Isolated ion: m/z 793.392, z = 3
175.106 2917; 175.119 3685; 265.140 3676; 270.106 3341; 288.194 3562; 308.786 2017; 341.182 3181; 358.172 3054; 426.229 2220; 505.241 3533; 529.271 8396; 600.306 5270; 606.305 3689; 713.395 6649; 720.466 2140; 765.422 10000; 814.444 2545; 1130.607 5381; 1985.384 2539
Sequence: PKDSLGANVGNNPGDQTIAPGAER
Certainty: probable
Mods: none
Formula: C98H160N32O37
Intensity explained: 52%
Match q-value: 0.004
Source protein: Plastocyanin-like domain-containing protein (NITMOv2_3660, A0A0K2GHG0)
Organism: Nitrospira moscoviensis
Neutral mass: 2377.154 Da
Termini: one end was not made by the enzyme
Interpreted peaks: y1 +R (175.119), y5 (529.271), y5^2 (265.140), y6 +A (600.306), y7 +I (713.395), y8 +T (814.444), y12^2 (606.305), b3 +PKD (341.182), y3-17 (358.172)

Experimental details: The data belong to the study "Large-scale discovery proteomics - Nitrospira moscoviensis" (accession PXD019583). Sample from Nitrospira moscoviensis. Conditions of this sample: run type: fraction series; strain: M-1; genome: NZ_CP011801.1; material: cells; medium: NOB mineral salts medium with nitrite; setting: membrane bioreactor, steady state; extract: soluble protein fraction, high pH reversed-phase fractionated; fraction: high pH fraction 3. Digestion of the proteins employed trypsin. Analysis was carried out on Q Exactive.